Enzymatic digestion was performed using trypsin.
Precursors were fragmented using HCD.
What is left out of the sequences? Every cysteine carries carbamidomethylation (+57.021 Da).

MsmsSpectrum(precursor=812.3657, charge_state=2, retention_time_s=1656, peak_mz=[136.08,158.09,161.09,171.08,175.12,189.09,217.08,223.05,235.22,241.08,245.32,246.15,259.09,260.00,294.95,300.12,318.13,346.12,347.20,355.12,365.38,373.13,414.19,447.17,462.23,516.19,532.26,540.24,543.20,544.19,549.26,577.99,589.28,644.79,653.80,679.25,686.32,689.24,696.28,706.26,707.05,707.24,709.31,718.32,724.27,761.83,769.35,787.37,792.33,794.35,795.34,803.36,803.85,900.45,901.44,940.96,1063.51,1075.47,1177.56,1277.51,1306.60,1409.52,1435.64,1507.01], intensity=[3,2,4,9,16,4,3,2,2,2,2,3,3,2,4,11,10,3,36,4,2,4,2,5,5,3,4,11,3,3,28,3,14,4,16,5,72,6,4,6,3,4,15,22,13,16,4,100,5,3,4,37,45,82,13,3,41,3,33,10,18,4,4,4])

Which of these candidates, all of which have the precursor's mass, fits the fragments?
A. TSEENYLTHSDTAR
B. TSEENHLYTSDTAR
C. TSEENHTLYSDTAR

Choose A, TSEENYLTHSDTAR. Per candidate, the matched b and y ions number 23 for A, 19 for B and 19 for C.

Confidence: almost certain
Identified fragments:
y1: 175.12
y2: 246.15
y3: 347.20
y4: 462.23
y5: 549.26
y6: 686.32
y7: 787.37
y8: 900.45
y9: 1063.51
y9++: 532.26
y10: 1177.56
y10++: 589.28
y11: 1306.60
y11++: 653.80
y12: 1435.64
y12++: 718.32
y13++: 761.83
b2: 189.09
b3: 318.13
b4: 447.17
b6: 724.27
b9: 1075.47
b11: 1277.51
y1-NH3: 158.09
y7-H2O: 769.35
y11-H2O++: 644.79
y12-H2O++: 709.31
b2-H2O: 171.08
b3-H2O: 300.12
b5-H2O: 543.20
b5-NH3: 544.19
b6-H2O: 706.26
b6-NH3: 707.24
a2: 161.09
a6: 696.28
p-H2O++: 803.36
p-NH3++: 803.85
int SE: 217.08
int EE-H2O: 241.08
int EE: 259.09
int SEE: 346.12
int EEN-H2O: 355.12
int EEN: 373.13
Y immonium: 136.08